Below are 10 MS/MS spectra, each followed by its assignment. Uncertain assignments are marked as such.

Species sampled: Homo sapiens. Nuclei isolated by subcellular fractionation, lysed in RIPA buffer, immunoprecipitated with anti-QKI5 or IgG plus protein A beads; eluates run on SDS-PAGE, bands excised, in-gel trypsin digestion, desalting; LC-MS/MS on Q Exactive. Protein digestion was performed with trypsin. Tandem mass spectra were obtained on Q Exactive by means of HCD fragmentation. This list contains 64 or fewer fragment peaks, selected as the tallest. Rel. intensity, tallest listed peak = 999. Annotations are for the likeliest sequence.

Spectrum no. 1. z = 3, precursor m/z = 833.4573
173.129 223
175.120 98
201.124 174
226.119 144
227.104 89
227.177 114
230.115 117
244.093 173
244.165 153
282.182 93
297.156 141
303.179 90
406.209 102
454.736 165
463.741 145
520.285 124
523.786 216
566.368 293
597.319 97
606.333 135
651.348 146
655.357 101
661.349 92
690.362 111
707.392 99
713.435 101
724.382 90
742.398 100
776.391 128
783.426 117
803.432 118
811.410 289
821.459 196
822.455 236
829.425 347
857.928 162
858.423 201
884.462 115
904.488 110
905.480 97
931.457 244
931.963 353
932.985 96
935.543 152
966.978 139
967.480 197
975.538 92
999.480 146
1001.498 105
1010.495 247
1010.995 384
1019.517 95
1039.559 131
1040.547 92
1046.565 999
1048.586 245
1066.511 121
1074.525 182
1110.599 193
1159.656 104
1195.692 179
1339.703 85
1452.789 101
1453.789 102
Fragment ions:
m/z 651.348: y7
m/z 821.459: y9 +AV
m/z 1046.565: y11 +PQ
m/z 523.786: y11 2+
m/z 1159.656: y12 +I
m/z 655.357: b5
m/z 742.398: b6 +S
m/z 829.425: b7 +S
m/z 463.741: b8 2+ +P
m/z 1039.559: b9 +L
m/z 520.285: b9 2+
m/z 1110.599: b10 +A
m/z 606.333: b11 2+ +T
m/z 1339.703: b12 +Q
m/z 1452.789: b13 +I
m/z 201.124: y2-NH3
m/z 724.382: b6-H2O
m/z 811.410: b7-H2O
m/z 406.209: b7-H2O 2+
m/z 454.736: b8-H2O 2+
m/z 597.319: b11-H2O 2+
m/z 661.349: b12-H2O 2+
m/z 282.182: internal-PLA
m/z 297.156: internal-PQA
m/z 1453.789: b13 iso1
Proposed sequence: H[Carbamidomethyl]FVTISSPLATQIPQAVGAAYAAK
Probability correct: 20%
Alternative assignments: [Carbamidomethyl]-HFVTISSPLATQIPQAVGAAYAAK (prob. 15%)
Localization is not certain.

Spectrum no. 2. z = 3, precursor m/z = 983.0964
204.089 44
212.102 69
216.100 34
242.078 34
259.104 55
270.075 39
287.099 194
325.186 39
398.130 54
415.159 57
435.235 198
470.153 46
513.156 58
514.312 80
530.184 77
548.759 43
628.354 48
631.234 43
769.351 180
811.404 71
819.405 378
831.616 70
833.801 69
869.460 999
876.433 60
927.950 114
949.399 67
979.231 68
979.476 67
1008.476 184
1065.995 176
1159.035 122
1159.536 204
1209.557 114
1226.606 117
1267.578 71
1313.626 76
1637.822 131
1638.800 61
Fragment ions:
m/z 514.312: y4
m/z 628.354: y5 +N
m/z 869.460: y8 +PGS
m/z 435.235: y8 2+
m/z 1226.606: y12
m/z 1313.626: y13 +S
m/z 1637.822: y16 +PNL
m/z 819.405: y16 2+
m/z 876.433: y17 2+ +N
m/z 1008.476: y19 2+ +YT
m/z 1065.995: y20 2+ +D
m/z 1159.035: y21 2+ +W
m/z 1209.557: y22 2+ +T
m/z 287.099: b2 +[Carbamidomethyl]-ND
m/z 415.159: b3 +Q
m/z 530.184: b4 +D
m/z 631.234: b5 +T
m/z 270.075: b2-NH3
m/z 398.130: b3-NH3
m/z 513.156: b4-NH3
m/z 259.104: a2
m/z 212.102: internal-NP
m/z 216.100: internal-TN
m/z 325.186: internal-PNL
m/z 1159.536: y21 2+ iso1
Proposed sequence: [Carbamidomethyl]-NDQDTWDYTNPNLSGQGDPGSNPNKR
Probability correct: 70%

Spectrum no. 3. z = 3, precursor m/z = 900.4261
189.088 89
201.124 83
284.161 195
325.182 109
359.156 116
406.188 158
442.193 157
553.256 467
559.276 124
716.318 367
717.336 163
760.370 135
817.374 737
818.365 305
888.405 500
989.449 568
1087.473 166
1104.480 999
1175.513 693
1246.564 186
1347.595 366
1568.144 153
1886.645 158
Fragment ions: -
Proposed sequence: no reliable match

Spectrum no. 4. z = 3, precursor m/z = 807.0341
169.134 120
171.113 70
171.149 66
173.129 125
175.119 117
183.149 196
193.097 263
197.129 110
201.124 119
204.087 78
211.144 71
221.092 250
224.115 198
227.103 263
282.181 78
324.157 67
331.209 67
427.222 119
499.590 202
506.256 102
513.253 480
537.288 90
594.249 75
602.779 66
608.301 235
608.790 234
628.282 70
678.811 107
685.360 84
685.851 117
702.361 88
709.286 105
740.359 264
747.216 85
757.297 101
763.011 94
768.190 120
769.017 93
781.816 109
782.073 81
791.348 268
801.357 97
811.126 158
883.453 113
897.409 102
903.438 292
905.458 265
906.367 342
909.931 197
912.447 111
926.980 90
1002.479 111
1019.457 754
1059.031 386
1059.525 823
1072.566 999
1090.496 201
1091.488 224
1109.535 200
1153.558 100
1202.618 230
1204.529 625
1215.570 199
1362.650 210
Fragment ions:
m/z 175.119: y1 +R
m/z 513.253: y4 +H[Carbamidomethyl]GS
m/z 628.282: y5 +D
m/z 791.348: y6 +Y
m/z 906.367: y7 +D
m/z 1019.457: y8 +L
m/z 1215.570: y10 +PV
m/z 608.301: y10 2+
m/z 1090.496: b10
m/z 1204.529: b11 +N
m/z 594.249: b11-NH3 2+
m/z 801.357: precursor-NH3 3+
Proposed sequence: DSFDDRGPSLNPVLDYDH[Carbamidomethyl]GSR
Probability correct: 40%

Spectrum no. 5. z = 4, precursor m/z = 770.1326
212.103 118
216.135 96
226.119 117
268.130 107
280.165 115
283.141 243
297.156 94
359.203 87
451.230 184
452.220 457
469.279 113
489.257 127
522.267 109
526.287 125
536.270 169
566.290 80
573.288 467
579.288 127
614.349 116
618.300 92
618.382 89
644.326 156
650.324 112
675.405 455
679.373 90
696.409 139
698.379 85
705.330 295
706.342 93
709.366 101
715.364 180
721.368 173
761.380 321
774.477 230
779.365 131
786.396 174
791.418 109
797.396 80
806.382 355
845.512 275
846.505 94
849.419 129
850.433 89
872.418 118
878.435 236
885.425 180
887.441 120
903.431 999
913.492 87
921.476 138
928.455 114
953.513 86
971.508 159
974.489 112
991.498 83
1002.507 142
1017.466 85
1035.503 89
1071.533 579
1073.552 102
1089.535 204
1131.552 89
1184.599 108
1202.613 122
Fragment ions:
m/z 489.257: y3 +WQR
m/z 618.300: y4 +E
m/z 705.330: y5 +S
m/z 806.382: y6 +T
m/z 903.431: y7 +P
m/z 452.220: y7 2+
m/z 1002.507: y8 +V
m/z 1089.535: y9 +S
m/z 1202.613: y10 +L
m/z 698.379: b7
m/z 885.425: y7-H2O
m/z 1071.533: y9-H2O
m/z 536.270: y9-H2O 2+
m/z 1184.599: y10-H2O
m/z 928.455: b17-NH3 2+
Proposed sequence: TTPAVLDSDGSYFLYNKLSVPTSEWQR picked at isotope +3
Probability correct: 70%
Alternative assignments: TTPAVLDSDGSYFLYN[Deamidated]KLSVPTSEWQR picked at isotope +2 (prob. 20%)
Deamidation and a 13C precursor both add about 1 Da.

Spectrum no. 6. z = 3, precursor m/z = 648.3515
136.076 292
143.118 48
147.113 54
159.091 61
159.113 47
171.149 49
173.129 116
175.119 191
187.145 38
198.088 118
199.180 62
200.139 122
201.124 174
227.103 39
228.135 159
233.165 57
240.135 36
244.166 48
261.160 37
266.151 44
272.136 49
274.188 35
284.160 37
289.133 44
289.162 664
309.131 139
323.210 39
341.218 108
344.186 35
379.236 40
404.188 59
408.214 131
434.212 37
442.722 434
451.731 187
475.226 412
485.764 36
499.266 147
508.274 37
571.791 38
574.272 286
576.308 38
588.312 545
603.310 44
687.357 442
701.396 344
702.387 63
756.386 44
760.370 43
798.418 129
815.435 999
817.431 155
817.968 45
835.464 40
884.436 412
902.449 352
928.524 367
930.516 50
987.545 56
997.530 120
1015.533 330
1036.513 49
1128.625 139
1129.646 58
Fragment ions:
m/z 175.119: y1 +R
m/z 289.162: y2 +N
m/z 404.188: y3 +D
m/z 475.226: y4 +A
m/z 588.312: y5 +L
m/z 701.396: y6 +L
m/z 815.435: y7 +N
m/z 928.524: y8 +I
m/z 817.968: y15 2+
m/z 309.131: b3 +[Carbamidomethyl]-GGH
m/z 574.272: b6 +PPA
m/z 687.357: b7 +I
m/z 344.186: b7 2+
m/z 408.214: b8 2+ +Q
m/z 902.449: b9 +S
m/z 451.731: b9 2+
m/z 1015.533: b10 +L
m/z 508.274: b10 2+
m/z 1128.625: b11 +I
m/z 272.136: y2-NH3
m/z 798.418: y7-NH3
m/z 884.436: b9-H2O
m/z 442.722: b9-H2O 2+
m/z 997.530: b10-H2O
m/z 499.266: b10-H2O 2+
m/z 987.545: a10
m/z 173.129: internal-SL-CO
m/z 200.139: internal-IN-CO
m/z 201.124: internal-SL
m/z 228.135: internal-IN
m/z 266.151: internal-PPA
m/z 341.218: internal-LIN
m/z 379.236: internal-PPAI
Proposed sequence: [Carbamidomethyl]-GGHPPAIQSLINLLADNR
Probability correct: 40%
Alternative assignments: GGH[Carbamidomethyl]PPAIQSLINLLADNR (prob. 30%)
Localization is not certain.

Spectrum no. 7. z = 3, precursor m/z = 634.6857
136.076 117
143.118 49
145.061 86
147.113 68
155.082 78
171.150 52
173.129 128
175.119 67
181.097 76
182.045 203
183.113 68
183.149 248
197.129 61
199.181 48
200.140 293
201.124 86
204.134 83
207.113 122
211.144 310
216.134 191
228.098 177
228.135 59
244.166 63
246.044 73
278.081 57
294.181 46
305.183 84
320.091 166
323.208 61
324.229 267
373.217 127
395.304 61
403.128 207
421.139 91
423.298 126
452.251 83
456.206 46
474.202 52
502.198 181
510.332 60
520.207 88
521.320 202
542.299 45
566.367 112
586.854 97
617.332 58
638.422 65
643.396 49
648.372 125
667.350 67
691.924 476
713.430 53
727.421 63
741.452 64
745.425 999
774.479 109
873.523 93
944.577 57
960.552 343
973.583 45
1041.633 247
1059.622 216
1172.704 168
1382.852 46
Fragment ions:
m/z 147.113: y1 +K
m/z 204.134: y2 +G
m/z 305.183: y3 +T
m/z 452.251: y4 +F
m/z 648.372: y6 +PV
m/z 745.425: y7 +P
m/z 373.217: y7 2+
m/z 873.523: y8 +K
m/z 960.552: y9 +S
m/z 1059.622: y10 +V
m/z 1172.704: y11 +L
m/z 586.854: y11 2+
m/z 643.396: y12 2+ +I
m/z 1382.852: y13 +P
m/z 691.924: y13 2+
m/z 741.452: y14 2+ +V
m/z 320.091: b2 +[Carbamidomethyl]-DM[Oxidation]
m/z 421.139: b3 +T
m/z 520.207: b4 +V
m/z 727.421: y7-H2O
m/z 403.128: b3-H2O
m/z 456.206: b4-CH4SO
m/z 502.198: b4-H2O
m/z 145.061: a1
m/z 173.129: internal-TV-CO
m/z 183.113: internal-TV-H2O
m/z 183.149: internal-PI-CO
m/z 197.129: internal-VP
m/z 201.124: internal-TV
m/z 211.144: internal-PI
m/z 216.134: internal-SK
m/z 294.181: internal-PPV
m/z 323.208: internal-KPP
m/z 324.229: internal-PIL
m/z 423.298: internal-VPIL
m/z 510.332: internal-PILVS
m/z 542.299: internal-PPVFT
m/z 638.422: internal-PILVSK
Proposed sequence: [Carbamidomethyl]-DM[Oxidation]TVPILVSKPPVFTGK
Probability correct: 80%
Alternative assignments: D[Carbamidomethyl]M[Oxidation]TVPILVSKPPVFTGK (prob. 10%)
Localization is not certain.

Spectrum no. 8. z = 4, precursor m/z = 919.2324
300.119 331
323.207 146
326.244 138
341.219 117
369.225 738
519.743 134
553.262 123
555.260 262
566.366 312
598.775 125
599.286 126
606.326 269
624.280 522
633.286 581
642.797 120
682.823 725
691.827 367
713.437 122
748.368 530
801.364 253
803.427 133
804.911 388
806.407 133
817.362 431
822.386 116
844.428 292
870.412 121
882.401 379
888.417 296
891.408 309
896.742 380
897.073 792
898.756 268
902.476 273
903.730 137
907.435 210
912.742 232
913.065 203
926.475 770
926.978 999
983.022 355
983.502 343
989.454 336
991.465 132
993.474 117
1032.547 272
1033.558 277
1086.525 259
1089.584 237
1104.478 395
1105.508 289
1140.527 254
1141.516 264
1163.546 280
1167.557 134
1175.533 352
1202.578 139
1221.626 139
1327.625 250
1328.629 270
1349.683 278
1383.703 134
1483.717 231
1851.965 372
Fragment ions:
m/z 369.225: y3 +PPR
m/z 1851.965: y16
m/z 926.475: y16 2+
m/z 983.022: y17 2+ +L
m/z 1032.547: y18 2+ +V
m/z 519.743: b11 2+
m/z 555.260: b12 2+ +A
m/z 598.775: b13 2+ +S
m/z 691.827: b15 2+ +SV
m/z 748.368: b16 2+ +L
m/z 804.911: b17 2+ +L
m/z 633.286: b14-H2O 2+
m/z 682.823: b15-H2O 2+
m/z 326.244: internal-VLL
m/z 926.978: y16 2+ iso1
Proposed sequence: HYASHTGGAVGASSVLLVLPEELDTETINNKVPPR picked at isotope +2
Probability correct: 90%
Mods: none
Explained intensity: 36%
Stretches of unproven order: H1-G11, S14-V15, P20-V32, P33-R35

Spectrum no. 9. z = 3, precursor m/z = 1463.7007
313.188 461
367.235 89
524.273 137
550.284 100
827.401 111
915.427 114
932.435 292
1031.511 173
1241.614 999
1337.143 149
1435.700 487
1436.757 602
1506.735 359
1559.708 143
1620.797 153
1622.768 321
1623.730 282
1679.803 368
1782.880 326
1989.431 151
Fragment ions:
m/z 550.284: y5
m/z 827.401: y7 +NY
m/z 1241.614: y11
m/z 1435.700: y13 +GH
m/z 1506.735: y14 +A
m/z 1782.880: y16 +YI
m/z 1337.143: y24 2+
m/z 1679.803: y31 2+
m/z 1989.431: y36 2+
m/z 313.188: b3 +QAL
m/z 932.435: b8
m/z 1031.511: b9 +V
m/z 524.273: b5-NH3
m/z 915.427: b8-NH3
Proposed sequence: QALVEFEDVLGAC[Carbamidomethyl]NAVNYAADN[Deamidated]QIYIAGHPAFVNYSTSQK
Probability correct: 25%
Alternative assignments: QALVEFEDVLGAC[Carbamidomethyl]NAVN[Deamidated]YAADNQIYIAGHPAFVNYSTSQK (prob. 25%); QALVEFEDVLGAC[Carbamidomethyl]NAVNYAADNQ[Deamidated]IYIAGHPAFVNYSTSQK (prob. 15%); QALVEFEDVLGAC[Carbamidomethyl]NAVNYAADNQIYIAGHPAFVNYSTSQK picked at isotope +1 (prob. 10%)

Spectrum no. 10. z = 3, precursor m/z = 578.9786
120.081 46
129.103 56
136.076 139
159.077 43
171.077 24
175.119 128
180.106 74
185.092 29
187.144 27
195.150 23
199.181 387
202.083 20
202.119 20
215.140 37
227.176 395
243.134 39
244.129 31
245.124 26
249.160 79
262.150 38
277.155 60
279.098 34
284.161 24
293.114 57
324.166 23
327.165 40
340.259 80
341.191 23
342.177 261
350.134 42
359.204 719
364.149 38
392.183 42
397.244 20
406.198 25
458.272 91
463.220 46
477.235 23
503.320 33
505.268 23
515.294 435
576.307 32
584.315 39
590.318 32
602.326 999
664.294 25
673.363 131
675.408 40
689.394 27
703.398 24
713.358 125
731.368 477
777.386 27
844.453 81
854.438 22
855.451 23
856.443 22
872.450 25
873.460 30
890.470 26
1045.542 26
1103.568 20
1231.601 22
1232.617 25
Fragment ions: -
Proposed sequence: not identified